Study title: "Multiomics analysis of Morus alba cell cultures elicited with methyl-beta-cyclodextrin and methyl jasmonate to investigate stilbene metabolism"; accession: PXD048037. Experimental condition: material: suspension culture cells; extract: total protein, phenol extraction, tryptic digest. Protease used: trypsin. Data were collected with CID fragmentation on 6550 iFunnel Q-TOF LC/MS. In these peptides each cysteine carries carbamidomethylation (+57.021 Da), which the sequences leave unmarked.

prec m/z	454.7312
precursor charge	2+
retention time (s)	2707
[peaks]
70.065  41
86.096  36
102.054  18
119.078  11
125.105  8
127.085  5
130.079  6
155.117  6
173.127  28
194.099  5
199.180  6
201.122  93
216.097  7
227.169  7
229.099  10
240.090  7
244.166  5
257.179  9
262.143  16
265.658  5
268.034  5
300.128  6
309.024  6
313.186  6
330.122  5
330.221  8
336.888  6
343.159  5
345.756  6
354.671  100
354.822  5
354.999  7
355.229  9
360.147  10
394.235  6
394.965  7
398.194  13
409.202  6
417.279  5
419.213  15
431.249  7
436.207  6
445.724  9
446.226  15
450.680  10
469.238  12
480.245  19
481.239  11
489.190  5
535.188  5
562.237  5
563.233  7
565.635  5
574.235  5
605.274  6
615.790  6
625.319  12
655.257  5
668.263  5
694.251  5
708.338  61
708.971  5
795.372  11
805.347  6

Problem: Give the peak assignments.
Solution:
- 262.143: y2
- 409.202: y3
- 480.245: y4
- 708.338: y6
- 354.671: y6²⁺
- 795.372: y7
- 398.194: y7²⁺
- 201.122: b2
- 173.127: a2
- 445.724: precursor-H2O²⁺
- 446.226: precursor-NH3²⁺
- 229.099: int PM
- 70.065: Imm-P
- 86.096: Imm-L/I

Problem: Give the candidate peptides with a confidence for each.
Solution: LSPMAFDK
Match confidence: good